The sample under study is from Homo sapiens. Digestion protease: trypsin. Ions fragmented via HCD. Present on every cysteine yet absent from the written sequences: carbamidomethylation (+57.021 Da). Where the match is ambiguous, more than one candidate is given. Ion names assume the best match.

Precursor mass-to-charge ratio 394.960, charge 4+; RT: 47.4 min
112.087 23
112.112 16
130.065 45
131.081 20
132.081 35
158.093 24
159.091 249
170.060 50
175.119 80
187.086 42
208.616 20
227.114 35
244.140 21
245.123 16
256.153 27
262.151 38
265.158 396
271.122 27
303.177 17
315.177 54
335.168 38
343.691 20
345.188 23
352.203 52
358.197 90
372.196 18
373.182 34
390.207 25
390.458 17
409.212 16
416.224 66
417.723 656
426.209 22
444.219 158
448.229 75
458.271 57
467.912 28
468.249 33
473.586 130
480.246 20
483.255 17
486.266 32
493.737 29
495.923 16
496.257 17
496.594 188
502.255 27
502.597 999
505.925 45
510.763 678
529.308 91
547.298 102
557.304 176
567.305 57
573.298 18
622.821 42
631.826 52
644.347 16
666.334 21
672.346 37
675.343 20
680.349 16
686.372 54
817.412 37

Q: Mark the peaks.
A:
- 175.119: y1 +R
- 262.151: y2 +S
- 448.229: y3 +W
- 547.298: y4 +V
- 352.203: y5^2 +R
- 417.723: y6^2 +M
- 510.763: y7^2 +W
- 567.305: y8^2 +L
- 631.826: y9^2 +E
- 473.586: y10^3 +R
- 502.597: y11^3 +S
- 315.177: b3 +ASR
- 158.093: b3^2
- 444.219: b4 +E
- 557.304: b5 +L
- 372.196: b6^2 +W
- 244.140: y2-18
- 245.123: y2-17
- 686.372: y5-17
- 343.691: y5-17^2
- 817.412: y6-17
- 409.212: y6-17^2
- 622.821: y9-18^2
- 426.209: b4-18
- 131.081: a2
- 416.224: a4
- 529.308: a5
- 390.458: p-18^4
- 373.182: internal SRE
- 486.266: internal SREL
- 573.298: internal WMRV
- 112.087: Imm-R-17
- 159.091: Imm-W

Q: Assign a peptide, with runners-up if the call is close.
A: {"ASRELWMRVWSR": "99%"}

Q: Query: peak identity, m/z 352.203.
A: The identity of the m/z 352.203 peak is y5^2: the last 5 residues (RVWSR), charge 2+.

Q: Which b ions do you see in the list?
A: b3, b4, b5 and b6.

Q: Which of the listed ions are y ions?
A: y1, y2, y3, y4, y5, y6, y7, y8, y9, y10 and y11.

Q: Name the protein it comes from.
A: Glutathione S-transferase kappa 1 (GSTK1, Q9Y2Q3), residues 117 to 128.